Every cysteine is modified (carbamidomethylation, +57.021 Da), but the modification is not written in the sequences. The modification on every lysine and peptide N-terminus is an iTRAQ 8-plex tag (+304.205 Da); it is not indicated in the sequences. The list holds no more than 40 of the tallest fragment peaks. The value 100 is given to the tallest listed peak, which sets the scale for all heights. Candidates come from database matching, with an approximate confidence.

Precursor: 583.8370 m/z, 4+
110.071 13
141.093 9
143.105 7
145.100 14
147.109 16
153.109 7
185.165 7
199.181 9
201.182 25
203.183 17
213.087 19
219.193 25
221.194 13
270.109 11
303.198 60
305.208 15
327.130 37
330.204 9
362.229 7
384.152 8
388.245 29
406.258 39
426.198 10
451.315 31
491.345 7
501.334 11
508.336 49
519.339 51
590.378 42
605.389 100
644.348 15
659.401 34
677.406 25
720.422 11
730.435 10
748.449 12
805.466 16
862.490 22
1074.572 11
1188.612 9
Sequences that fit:
* TLASAGGPDNVVLLDPGK (0.99)
PTMs: only the fixed ones | Intensity explained: 73% | Cleavages seen: 13 of 17 | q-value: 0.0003 | Measured neutral mass: 2331.319 Da | Residues whose order the peaks leave open: P8-D9, V11-L14
Fragment annotation: 213.087 -> internal PD; 270.109 -> internal GPD; 303.198 -> y3++; 305.208 -> tag ion; 327.130 -> internal PDN; 406.258 -> b1; 426.198 -> internal PDNV; 451.315 -> y1; 491.345 -> a2; 501.334 -> b2-H2O; 508.336 -> y2; 519.339 -> b2; 590.378 -> b3; 605.389 -> y3; 659.401 -> b4-H2O; 677.406 -> b4; 720.422 -> y4; 730.435 -> b5-H2O; 748.449 -> b5; 805.466 -> b6; 862.490 -> b7; 1074.572 -> b9; 1188.612 -> b10

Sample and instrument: This sample is of Capra hircus origin. Proteins were subjected to digestion with trypsin. For these measurements the instrument was Q Exactive HF.